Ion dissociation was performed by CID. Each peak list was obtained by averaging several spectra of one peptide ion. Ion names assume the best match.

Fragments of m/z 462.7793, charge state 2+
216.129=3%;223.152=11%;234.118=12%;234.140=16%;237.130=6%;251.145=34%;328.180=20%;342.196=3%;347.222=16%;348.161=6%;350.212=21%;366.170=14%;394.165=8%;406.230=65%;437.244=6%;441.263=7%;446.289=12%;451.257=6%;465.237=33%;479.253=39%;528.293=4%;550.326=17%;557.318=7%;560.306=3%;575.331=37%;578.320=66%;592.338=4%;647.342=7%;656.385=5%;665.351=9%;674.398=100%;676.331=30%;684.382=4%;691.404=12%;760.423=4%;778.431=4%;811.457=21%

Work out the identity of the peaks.
216.129: y2-H2O
223.152: a2
234.140: y2
237.130: int HV
251.145: b2
328.180: int VEV
342.196: int EVI
347.222: y3
348.161: int HVE-H2O
350.212: b3
366.170: int HVE
406.230: y7^2
441.263: int VEVI
446.289: y4
451.257: a4
465.237: int HVEV
479.253: b4
550.326: a5
557.318: y5-H2O
560.306: b5-H2O
575.331: y5
578.320: b5
656.385: y6-H2O
674.398: y6
691.404: b6
760.423: b7-H2O
778.431: b7
811.457: y7

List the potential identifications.
LHVEVISK
Reliability: 99%

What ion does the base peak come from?
The ion at m/z 674.398 is y6, corresponding to the last 6 residues (VEVISK), charge 1+.